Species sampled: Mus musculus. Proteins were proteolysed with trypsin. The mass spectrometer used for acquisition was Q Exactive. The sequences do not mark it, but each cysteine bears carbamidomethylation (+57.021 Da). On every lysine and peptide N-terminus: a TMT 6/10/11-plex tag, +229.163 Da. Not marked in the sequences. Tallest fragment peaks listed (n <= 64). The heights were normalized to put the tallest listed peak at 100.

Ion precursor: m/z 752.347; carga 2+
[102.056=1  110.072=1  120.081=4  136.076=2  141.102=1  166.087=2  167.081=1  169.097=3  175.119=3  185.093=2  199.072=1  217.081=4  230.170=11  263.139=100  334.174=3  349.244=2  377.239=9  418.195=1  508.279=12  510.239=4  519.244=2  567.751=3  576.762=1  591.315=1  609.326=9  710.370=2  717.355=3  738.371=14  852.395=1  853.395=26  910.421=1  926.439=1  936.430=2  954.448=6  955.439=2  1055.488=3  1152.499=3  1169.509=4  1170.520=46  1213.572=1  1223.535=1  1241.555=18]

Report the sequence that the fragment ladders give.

The precursor, m/z 752.347 with charge state 2+, has neutral mass 1502.679 Da.

y-ion series, C-terminus onward, starting at 19.018 (water plus a proton):
y1 166.087: +147.069 = F
y2 263.139: +97.052 = P
y3 334.174: +71.035 = A
From the final y ion to the whole peptide (MH+): 1169.51 = a gap, left open

b series | from N-terminus | start H+ (1.007):
b1 377.239: +376.232 = F with the terminal +229.16
b2 508.279: +131.040 = M
b3 609.326: +101.047 = T
b4 738.371: +129.045 = E
b5 853.395: +115.024 = D
b6 954.448: +101.053 = T
b7 1055.488: +101.040 = T
b8 1170.520: +115.032 = D
b9 1241.555: +71.035 = A
Interval from the last b ion to the full peptide (MH+ less H2O): 244.12 = maybe F + P, or L/I + M; order not shown

The peptide FMTEDTTDAPF is the match, with a theoretical mass of 1502.680 Da.

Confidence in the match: 99%
Labelled peaks:
- 263.14: y2
- 1170.52: b8
- 853.40: b5
- 1241.56: b9
- 738.37: b4
- 508.28: b2
- 230.17: cleaved tag
- 609.33: b3
- 377.24: b1
- 954.45: b6
- 217.08: int. DT
- 120.08: imm. F
- 1055.49: b7
- 1152.50: b8-H2O
- 169.10: int. AP
- 334.17: y3
- 710.37: a4
- 936.43: b6-H2O
- 349.24: a1
- 166.09: y1
- 199.07: int. DT-H2O
- 102.06: imm. E
- 141.10: int. AP-CO
- 1223.54: b9-H2O
- 591.32: b3-H2O